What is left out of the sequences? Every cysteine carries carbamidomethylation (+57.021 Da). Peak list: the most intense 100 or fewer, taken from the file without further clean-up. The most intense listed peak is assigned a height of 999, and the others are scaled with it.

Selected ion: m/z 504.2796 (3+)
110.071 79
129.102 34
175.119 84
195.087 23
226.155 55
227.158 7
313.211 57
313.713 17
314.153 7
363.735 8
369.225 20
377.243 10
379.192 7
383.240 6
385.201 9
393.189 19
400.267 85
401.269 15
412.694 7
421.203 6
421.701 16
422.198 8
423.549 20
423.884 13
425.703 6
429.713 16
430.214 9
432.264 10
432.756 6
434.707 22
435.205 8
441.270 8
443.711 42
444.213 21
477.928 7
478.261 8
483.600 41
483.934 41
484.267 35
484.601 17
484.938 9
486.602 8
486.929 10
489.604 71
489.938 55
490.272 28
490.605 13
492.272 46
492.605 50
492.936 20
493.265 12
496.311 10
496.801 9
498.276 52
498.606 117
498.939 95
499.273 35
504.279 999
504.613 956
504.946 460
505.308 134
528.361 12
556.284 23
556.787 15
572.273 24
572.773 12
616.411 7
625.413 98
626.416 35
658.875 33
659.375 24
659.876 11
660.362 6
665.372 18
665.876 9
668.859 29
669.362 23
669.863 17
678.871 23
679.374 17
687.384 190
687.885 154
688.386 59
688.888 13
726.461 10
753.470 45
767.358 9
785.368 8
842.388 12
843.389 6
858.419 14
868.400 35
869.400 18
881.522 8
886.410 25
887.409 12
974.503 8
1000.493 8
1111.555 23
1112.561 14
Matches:
  HGFREGTTPKPKR (confidence 99%)
Mods: none | Monoisotopic mass: 1509.8164 Da | Precursor mass error: +0.3 ppm | Intensity explained: 81% | Protein match: Large ribosomal subunit protein eL37 (RPL37, P61927) | Position in protein: 76-88 | Species: Homo sapiens | Neutral mass: 1509.817 Da | Order not shown by the fragments: F3-E5, G6-T7, P11-K12
Assigned peaks: [(175.119, "y1"), (400.267, "y3"), (528.361, "y4"), (625.413, "y5"), (313.211, "y5++"), (726.461, "y6"), (363.735, "y6++"), (658.875, "y11++"), (687.384, "y12++"), (195.087, "b2"), (314.153, "b5++"), (785.368, "b7"), (393.189, "b7++"), (886.410, "b8"), (443.711, "b8++"), (1111.555, "b10"), (556.284, "b10++"), (668.859, "b12++"), (383.240, "y3-NH3"), (678.871, "y12-NH3++"), (767.358, "b7-H2O"), (868.400, "b8-H2O"), (434.707, "b8-H2O++"), (858.419, "a8"), (498.276, "prec-H2O+++"), (498.606, "prec-NH3+++"), (504.279, "prec+++"), (226.155, "int PK"), (110.071, "H immonium"), (227.158, "int PK isotope"), (313.713, "y5++ isotope"), (401.269, "y3 isotope"), (435.205, "b8-H2O++ isotope"), (444.213, "b8++ isotope"), (498.939, "prec-NH3+++ isotope"), (499.273, "prec-NH3+++ 2nd isotope"), (504.613, "prec+++ isotope"), (504.946, "prec+++ 2nd isotope"), (556.787, "b10++ isotope"), (626.416, "y5 isotope"), (659.375, "y11++ isotope"), (659.876, "y11++ 2nd isotope"), (669.362, "b12++ isotope"), (669.863, "b12++ 2nd isotope"), (679.374, "y12-NH3++ isotope"), (687.885, "y12++ isotope"), (688.386, "y12++ 2nd isotope"), (688.888, "y12++ 3rd isotope"), (869.400, "b8-H2O isotope"), (887.409, "b8 isotope"), (1112.561, "b10 isotope")]

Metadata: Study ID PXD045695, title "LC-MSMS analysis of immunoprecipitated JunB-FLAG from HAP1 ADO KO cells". The biological material was derived from Homo sapiens. Recorded for this sample: strain: HAP1; material: cells; genotype: ADO knockout, transfected with JUNB-FLAG plasmid; health: chronic myelogenous leukemia derived cell line; treatment: non-targeting control siRNA; dose: 25 nM siRNA; medium: IMDM; extract: JUNB-FLAG immunoprecipitation (Flag-Trap), Arg-C digest. Instrument and fragmentation method: Orbitrap Eclipse, HCD.